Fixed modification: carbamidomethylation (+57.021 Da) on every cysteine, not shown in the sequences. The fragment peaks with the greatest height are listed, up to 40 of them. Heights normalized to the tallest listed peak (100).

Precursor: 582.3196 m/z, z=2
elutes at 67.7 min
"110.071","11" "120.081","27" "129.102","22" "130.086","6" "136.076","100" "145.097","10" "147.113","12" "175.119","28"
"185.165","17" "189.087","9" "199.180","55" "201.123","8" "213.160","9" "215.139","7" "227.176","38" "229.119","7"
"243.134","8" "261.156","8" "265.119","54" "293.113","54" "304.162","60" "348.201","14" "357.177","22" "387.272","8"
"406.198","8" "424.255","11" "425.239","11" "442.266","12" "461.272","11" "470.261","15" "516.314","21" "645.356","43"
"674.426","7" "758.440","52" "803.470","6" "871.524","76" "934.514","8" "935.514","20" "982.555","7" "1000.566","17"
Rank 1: YELLEELVR
How sure: 99%
Also possible: none
Formula: C53H86N12O17
Precursor error: +1.1 ppm
Bonds covered: 7 of 8
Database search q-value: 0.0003
Precursor neutral mass: 1162.625 Da
Residues whose order the peaks leave open: L7-V8
Identified fragments: imm Y at 136.076, y(1) at 175.119, int. LV-CO at 185.165, int. LL-CO at 199.180, int. LV at 213.160, int. EL-CO at 215.139, int. LL at 227.176, int. EL at 243.134, a(2) at 265.119, b(2) at 293.113, y(3) at 387.272, b(3) at 406.198, y(4) at 516.314, y(5) at 645.356, y(6) at 758.440, y(7) at 871.524, y(8)-H2O at 982.555, y(8) at 1000.566

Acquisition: Proteolysis: trypsin. Acquisition details: instrument Orbitrap Exploris 480, fragmentation HCD.